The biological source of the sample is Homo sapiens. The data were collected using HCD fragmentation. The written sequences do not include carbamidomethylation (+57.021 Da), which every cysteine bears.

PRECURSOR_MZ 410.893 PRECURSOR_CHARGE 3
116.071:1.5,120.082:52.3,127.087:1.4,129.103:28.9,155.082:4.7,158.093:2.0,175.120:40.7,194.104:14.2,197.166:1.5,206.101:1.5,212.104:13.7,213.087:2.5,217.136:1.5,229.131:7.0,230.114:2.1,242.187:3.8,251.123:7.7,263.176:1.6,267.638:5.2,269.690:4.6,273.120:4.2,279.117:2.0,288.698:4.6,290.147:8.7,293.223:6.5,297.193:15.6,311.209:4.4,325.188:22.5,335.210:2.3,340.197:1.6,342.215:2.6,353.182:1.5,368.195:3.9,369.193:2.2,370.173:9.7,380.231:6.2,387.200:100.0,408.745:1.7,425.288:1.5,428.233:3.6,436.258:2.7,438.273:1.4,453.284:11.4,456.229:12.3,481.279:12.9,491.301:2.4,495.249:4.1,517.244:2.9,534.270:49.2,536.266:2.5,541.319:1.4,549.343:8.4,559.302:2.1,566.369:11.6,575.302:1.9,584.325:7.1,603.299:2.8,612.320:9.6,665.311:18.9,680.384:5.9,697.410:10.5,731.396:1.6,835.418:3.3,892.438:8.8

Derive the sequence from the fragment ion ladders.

A precursor at m/z 410.893 with charge 3+ means a neutral mass of 1229.657 Da.

y ions in order from the C-terminus, measured from water plus a proton (19.018):
y1 175.120: +156.102 = R
y2 290.147: +115.027 = D
y3 387.200: +97.053 = P
y4 534.270: +147.070 = F
y5 665.311: +131.041 = M
y7 835.418: +170.107 = a mass that would fit A + V, or G + L/I
y8 892.438: +57.020 = G
Intact peptide (MH+) less the final y ion: 338.23 = a gap that this step does not resolve

b-ion ladder, read starting at the N-terminus, from a single proton (1.007):
b2 242.187: +241.180 = a mass that would fit K + L/I
b(n) 453.284: +211.097 = a mass that would fit N + P
b(n) 566.369: +113.085 = L/I
b(n) 697.410: +131.041 = M

The complement of y 892.438 lies 97.05 from b 242.187: P
The complement of y 835.418 lies 57.03 from b 453.284: G

What the steps support is {241.180}PGGLMFPDR; they leave the rest open. Leu and Ile weigh the same, so both are written L.

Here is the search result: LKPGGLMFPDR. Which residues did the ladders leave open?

241.180 = LK (calculated 241.179)
The peptide's calculated mass is 1229.659 Da.

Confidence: 99%
Annotated peaks: 120.082 [imm(F)] | 127.087 [PG-CO internal] | 155.082 [PG internal] | 158.093 [y1-NH3] | 175.120 [y1] | 194.104 [y3++] | 212.104 [PGG internal] | 213.087 [PD internal] | 242.187 [b2] | 251.123 [MF-CO internal] | 267.638 [y4++] | 273.120 [y2-NH3] | 279.117 [MF internal] | 290.147 [y2] | 325.188 [PGGL internal] | 340.197 [KPGG internal] | 369.193 [y3-H2O] | 370.173 [y3-NH3] | 387.200 [y3] | 425.288 [a5] | 436.258 [b5-NH3] | 453.284 [b5] | 456.229 [PGGLM internal] | 495.249 [y9++] | 517.244 [y4-NH3] | 534.270 [y4] | 549.343 [b6-NH3] | 559.302 [y10++] | 566.369 [b6] | 603.299 [PGGLMF internal] | 665.311 [y5] | 680.384 [b7-NH3] | 697.410 [b7] | 835.418 [y7] | 892.438 [y8]